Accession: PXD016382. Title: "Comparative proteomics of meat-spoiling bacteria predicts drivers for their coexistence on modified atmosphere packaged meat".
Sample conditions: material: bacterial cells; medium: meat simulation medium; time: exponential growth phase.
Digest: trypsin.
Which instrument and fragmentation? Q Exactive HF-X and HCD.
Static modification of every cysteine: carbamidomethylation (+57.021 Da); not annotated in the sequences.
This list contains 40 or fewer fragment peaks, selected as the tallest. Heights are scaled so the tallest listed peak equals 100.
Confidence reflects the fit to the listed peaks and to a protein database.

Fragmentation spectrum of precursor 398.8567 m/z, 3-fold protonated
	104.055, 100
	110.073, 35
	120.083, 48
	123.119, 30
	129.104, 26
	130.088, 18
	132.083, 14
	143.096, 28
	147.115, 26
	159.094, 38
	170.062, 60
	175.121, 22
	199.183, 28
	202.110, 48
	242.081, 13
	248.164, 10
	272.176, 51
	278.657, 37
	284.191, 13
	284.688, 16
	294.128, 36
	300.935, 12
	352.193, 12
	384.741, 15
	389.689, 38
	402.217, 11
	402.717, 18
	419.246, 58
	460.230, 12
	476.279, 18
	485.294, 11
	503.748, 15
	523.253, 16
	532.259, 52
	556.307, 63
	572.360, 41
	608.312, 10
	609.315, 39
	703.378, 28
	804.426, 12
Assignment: MGSDTFHFPR, 99%
Molecular formula: C53H75N15O15S | Mass error: +16.3 ppm | Bond coverage: 9 of 9 | Protein's organism: Carnobacterium divergens | Order not shown by the fragments: none
Assigned peaks: {"175.121": "y1+", "272.176": "y2+", "419.246": "y3+", "556.307": "y4+", "278.657": "y4++", "703.378": "y5+", "352.193": "y5++", "804.426": "y6+", "402.717": "y6++", "460.230": "y7++", "503.748": "y8++", "532.259": "y9++", "402.217": "y3-NH3+", "523.253": "y9-H2O++", "104.055": "immonium M", "110.073": "immonium H", "120.083": "immonium F"}